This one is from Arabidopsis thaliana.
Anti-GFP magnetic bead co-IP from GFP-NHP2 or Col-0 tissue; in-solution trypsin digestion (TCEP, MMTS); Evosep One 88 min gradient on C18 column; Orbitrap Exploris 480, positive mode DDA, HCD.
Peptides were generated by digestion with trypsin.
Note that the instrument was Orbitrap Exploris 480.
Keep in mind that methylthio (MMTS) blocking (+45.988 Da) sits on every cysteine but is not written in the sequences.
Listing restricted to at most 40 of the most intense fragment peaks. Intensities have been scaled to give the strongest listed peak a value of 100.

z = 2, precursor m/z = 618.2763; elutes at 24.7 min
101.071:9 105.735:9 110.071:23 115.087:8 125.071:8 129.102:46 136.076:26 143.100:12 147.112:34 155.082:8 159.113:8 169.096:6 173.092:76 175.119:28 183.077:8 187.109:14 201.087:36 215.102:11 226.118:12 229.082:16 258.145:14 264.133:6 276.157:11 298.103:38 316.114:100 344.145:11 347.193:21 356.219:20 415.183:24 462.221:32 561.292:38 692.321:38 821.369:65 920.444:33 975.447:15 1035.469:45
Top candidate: [Delta:H(2)C(2)]-SSDVEMVDAEK, probability 0.85 or something else, probability 0.15
PTMs: an acetaldehyde adduct on the N-terminus | Explained intensity: 76% | Bonds covered: 9 of 10
Fragment annotation: y1-18 (129.102) | y1 (147.112) | a2 (173.092) | b2-18 (183.077) | int. DV-28 (187.109) | b2 (201.087) | int. DV (215.102) | y2-18 (258.145) | y2 (276.157) | b3-18 (298.103) | b3 (316.114) | int. DVE (344.145) | y3 (347.193) | b4 (415.183) | y4 (462.221) | y5 (561.292) | y6 (692.321) | y7 (821.369) | y8 (920.444) | y9 (1035.469)